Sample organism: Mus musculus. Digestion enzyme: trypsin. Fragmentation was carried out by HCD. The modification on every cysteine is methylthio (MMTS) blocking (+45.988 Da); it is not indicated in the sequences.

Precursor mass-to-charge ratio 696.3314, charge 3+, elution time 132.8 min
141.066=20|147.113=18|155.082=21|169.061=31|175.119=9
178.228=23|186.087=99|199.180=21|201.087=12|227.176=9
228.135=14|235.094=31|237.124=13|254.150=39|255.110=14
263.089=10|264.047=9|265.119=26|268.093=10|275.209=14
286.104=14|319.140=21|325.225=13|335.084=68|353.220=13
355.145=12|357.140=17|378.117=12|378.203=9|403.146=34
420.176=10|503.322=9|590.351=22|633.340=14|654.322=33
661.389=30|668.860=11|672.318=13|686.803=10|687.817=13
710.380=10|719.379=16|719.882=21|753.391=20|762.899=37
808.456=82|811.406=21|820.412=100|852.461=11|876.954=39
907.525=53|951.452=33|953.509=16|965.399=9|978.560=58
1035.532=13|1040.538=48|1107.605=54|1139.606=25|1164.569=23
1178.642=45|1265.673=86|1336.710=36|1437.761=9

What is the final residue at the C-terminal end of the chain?
The residue is lysine (K).

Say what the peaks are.
147.113 -> y1 +K, 275.209 -> y2 +K, 503.322 -> y4 +EV, 590.351 -> y5 +S, 661.389 -> y6 +A, 808.456 -> y7 +F, 907.525 -> y8 +V, 978.560 -> y9 +A, 1107.605 -> y10 +E, 1178.642 -> y11 +A, 1265.673 -> y12 +S, 633.340 -> y12^2, 1336.710 -> y13 +A, 668.860 -> y13^2, 1437.761 -> y14 +T, 719.379 -> y14^2, 762.899 -> y15^2 +S, 820.412 -> y16^2 +D, 876.954 -> y17^2 +I, 951.452 -> y18^2 +C, 186.087 -> b2 +AN, 335.084 -> b3 +C, 710.380 -> y14-18^2, 811.406 -> y16-18^2, 169.061 -> b2-17, 201.087 -> internal AE, 235.094 -> internal CI-28, 263.089 -> internal CI, 264.047 -> internal NC, 378.117 -> internal CID, 719.882 -> y14^2 M+1

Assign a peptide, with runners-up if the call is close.
ANCIDSTASAEAVFASEVKK (confident)

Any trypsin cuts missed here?
Count: 1. Location: after K19.

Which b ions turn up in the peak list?
b2 and b3.

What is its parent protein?
rRNA 2'-O-methyltransferase fibrillarin (Fbl, P35550), residues 272 to 291.

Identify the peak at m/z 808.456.
m/z 808.456 is y7: the last 7 residues (FASEVKK), charge 1+.